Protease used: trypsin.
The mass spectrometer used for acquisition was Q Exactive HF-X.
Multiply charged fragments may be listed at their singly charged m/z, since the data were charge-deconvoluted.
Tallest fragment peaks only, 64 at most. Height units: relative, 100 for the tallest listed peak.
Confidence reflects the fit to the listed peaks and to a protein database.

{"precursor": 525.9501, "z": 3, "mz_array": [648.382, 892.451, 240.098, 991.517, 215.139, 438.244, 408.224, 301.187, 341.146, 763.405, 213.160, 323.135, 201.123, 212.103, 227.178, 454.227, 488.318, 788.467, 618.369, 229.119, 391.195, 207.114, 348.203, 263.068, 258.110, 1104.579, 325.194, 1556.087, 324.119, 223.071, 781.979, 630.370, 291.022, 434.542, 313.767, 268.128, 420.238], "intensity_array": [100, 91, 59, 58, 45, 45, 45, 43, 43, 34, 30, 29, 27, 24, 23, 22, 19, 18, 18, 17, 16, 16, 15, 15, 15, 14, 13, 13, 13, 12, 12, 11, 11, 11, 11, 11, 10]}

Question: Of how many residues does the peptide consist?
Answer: 14 amino acid residues.

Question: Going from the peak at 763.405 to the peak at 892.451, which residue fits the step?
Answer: Gap of 129.046 observed, consistent with residue mass 129.043 for glutamate (E).

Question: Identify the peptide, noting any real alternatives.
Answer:
1) EQTIIVEDPIHGPK (99%)

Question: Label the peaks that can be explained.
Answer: 201.123 (internal-VE-CO) | 213.160 (internal-IV) | 215.139 (internal-TI) | 229.119 (internal-VE) | 240.098 (b_2-H2O) | 258.110 (b_2) | 301.187 (y_3) | 341.146 (b_3-H2O) | 348.203 (internal-PIH) | 420.238 (y_4-H2O) | 438.244 (y_4) | 454.227 (b_4-H2O) | 648.382 (y_6) | 763.405 (y_7) | 892.451 (y_8) | 991.517 (y_9)